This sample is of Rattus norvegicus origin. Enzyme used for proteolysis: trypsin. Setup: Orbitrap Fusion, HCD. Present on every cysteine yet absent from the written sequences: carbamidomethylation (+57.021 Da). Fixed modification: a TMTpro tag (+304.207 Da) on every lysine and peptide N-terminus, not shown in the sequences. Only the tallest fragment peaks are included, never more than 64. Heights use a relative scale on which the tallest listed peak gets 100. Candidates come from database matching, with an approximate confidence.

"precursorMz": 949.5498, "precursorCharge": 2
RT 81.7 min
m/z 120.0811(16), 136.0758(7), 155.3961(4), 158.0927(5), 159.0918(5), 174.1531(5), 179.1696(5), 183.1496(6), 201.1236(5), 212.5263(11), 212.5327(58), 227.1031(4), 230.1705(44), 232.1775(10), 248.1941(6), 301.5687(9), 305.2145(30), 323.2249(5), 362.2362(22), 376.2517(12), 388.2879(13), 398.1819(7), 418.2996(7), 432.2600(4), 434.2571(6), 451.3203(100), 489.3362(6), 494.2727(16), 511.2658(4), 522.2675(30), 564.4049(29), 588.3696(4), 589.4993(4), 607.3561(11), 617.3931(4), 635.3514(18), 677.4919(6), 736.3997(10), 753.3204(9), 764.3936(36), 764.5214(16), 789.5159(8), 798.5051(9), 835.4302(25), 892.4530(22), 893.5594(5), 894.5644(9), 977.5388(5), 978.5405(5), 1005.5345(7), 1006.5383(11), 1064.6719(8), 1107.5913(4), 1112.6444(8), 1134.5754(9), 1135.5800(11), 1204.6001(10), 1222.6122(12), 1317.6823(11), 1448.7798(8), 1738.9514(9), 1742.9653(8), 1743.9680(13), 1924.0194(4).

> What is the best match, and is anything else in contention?
  GCLEAGLESLLK | 0.99

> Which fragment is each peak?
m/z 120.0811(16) none, 136.0758(7) none, 155.3961(4) none, 158.0927(5) none, 159.0918(5) none, 174.1531(5) none, 179.1696(5) none, 183.1496(6) none, 201.1236(5) internal SL, 212.5263(11) none, 212.5327(58) none, 227.1031(4) none, 230.1705(44) none, 232.1775(10) none, 248.1941(6) none, 301.5687(9) none, 305.2145(30) tag ion, 323.2249(5) none, 362.2362(22) b1, 376.2517(12) none, 388.2879(13) none, 398.1819(7) none, 418.2996(7) none, 432.2600(4) none, 434.2571(6) none, 451.3203(100) y1, 489.3362(6) none, 494.2727(16) a2, 511.2658(4) none, 522.2675(30) b2, 564.4049(29) y2, 588.3696(4) none, 589.4993(4) none, 607.3561(11) a3, 617.3931(4) none, 635.3514(18) b3, 677.4919(6) y3, 736.3997(10) a4, 753.3204(9) none, 764.3936(36) b4, 764.5214(16) y4, 789.5159(8) none, 798.5051(9) none, 835.4302(25) b5, 892.4530(22) b6, 893.5594(5) y5, 894.5644(9) none, 977.5388(5) a7, 978.5405(5) a7 13C, 1005.5345(7) b7, 1006.5383(11) none, 1064.6719(8) none, 1107.5913(4) none, 1112.6444(8) none, 1134.5754(9) b8, 1135.5800(11) b8 13C, 1204.6001(10) none, 1222.6122(12) none, 1317.6823(11) none, 1448.7798(8) none, 1738.9514(9) none, 1742.9653(8) none, 1743.9680(13) none, 1924.0194(4) none.

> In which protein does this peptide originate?
F-box protein 41 (Fbxo41, A0A0G2K9A9), residues 640 to 651.